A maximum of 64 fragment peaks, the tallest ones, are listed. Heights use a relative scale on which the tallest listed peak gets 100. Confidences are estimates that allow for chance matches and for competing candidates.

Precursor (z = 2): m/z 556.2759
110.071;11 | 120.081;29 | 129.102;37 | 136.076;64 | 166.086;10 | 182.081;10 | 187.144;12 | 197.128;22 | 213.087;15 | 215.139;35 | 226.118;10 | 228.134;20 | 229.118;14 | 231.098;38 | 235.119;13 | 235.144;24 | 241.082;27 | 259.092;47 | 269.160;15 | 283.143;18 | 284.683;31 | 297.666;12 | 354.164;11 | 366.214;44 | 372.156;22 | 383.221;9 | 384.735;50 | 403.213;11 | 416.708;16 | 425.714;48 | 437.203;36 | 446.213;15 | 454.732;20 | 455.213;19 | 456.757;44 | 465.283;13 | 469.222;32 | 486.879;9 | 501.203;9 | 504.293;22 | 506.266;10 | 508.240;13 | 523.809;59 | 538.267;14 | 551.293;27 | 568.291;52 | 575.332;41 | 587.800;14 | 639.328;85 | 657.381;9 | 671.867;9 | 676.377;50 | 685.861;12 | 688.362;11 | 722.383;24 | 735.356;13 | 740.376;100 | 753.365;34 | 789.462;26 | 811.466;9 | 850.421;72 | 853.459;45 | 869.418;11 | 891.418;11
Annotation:
y_1 +F	166.086
y_3 +M[+15.9949]R	469.222
y_4 +V	568.291
y_5 +A	639.328
y_6 +T	740.376
y_7 +L	853.459
b_2 +EE	259.092
y_4-CH4SO	504.293
y_5-CH4SO	575.332
y_6-CH4SO	676.377
y_7-CH4SO	789.462
b_2-H2O	241.082
b_3-H2O	354.164
b_4-H2O	455.213
a_2	231.098
VM[+15.9949]R internal	403.213
Imm-F	120.081
Putative peptide: EELTAVM[+15.9949]RF
P(correct): 99%
Runners-up: none in contention
PTMs: oxidation on M7
Monoisotopic mass: 1110.5379 Da
Explained intensity: 38%
Bonds covered: 6 of 8
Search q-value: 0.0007
Measured neutral mass: 1110.537 Da

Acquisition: This one is from Homo sapiens. Recorded for this sample: extract: HLA-I bound peptides (immunoprecipitation). Digestion: none; peptides measured without protease treatment. Fragmentation was carried out by HCD, with Orbitrap Fusion Lumos as the instrument.